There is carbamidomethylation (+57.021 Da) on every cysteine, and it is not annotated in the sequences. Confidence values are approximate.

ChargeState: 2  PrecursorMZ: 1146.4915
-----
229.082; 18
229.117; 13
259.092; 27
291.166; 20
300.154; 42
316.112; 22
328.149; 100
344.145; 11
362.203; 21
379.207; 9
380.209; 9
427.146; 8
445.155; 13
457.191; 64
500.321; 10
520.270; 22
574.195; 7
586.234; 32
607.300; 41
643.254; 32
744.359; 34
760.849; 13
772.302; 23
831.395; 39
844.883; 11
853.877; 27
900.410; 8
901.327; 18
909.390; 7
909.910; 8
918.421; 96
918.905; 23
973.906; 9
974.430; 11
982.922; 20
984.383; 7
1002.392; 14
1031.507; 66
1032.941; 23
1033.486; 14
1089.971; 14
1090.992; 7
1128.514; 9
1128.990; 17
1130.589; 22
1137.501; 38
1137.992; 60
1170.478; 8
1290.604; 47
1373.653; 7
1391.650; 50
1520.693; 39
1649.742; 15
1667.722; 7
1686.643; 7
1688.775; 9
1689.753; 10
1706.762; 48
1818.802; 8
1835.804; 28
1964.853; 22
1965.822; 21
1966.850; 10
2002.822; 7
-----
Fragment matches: 291.166 y3 | 362.203 y4 | 520.270 y6 | 607.300 y7 | 744.359 y8 | 831.395 y9 | 918.421 y10 | 1031.507 y11 | 1130.589 y12 | 1290.604 y13 | 1391.650 y14 | 1520.693 y15 | 760.849 y15²⁺ | 1649.742 y16 | 1706.762 y17 | 853.877 y17²⁺ | 1835.804 y18 | 1964.853 y19 | 982.922 y19²⁺ | 1089.971 y21²⁺ | 229.082 b2 | 328.149 b3 | 457.191 b4 | 586.234 b5 | 643.254 b6 | 772.302 b7 | 901.327 b8 | 1002.392 b9 | 900.410 y10-H2O | 1373.653 y14-H2O | 1689.753 y17-NH3 | 844.883 y17-H2O²⁺ | 1818.802 y18-NH3 | 909.390 y18-H2O²⁺ | 973.906 y19-H2O²⁺ | 984.383 b9-H2O | 300.154 a3 | 1137.501 p-H2O²⁺ | 1137.992 p-NH3²⁺ | 229.117 internal VE | 259.092 internal EE | 316.112 internal EEG | 344.145 internal DVE | 445.155 internal EEGE
Candidate sequences: {"[+42.0106]-ADVEEGEETCVLSSHSGTAGSK": 0.99}
Monoisotopic mass: 2290.9859 Da
Error: -7.6 ppm
Explained intensity: 85%
From protein: RING-box protein 2 (Rnf7, A0A8C2MV87)
Location: 2-23
Observed mass: 2290.968 Da

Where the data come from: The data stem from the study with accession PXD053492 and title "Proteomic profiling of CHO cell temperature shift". Sample source (organism): Cricetulus griseus. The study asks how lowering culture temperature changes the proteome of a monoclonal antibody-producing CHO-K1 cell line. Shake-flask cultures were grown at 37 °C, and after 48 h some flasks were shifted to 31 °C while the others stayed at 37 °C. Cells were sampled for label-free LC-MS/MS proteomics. The sample: strain: CHO-K1 (monoclonal antibody producing); material: cells; medium: SFM-II; treatment: temperature shift to 31 °C. Proteins were digested with trypsin. Recorded with HCD fragmentation (instrument: Orbitrap Eclipse).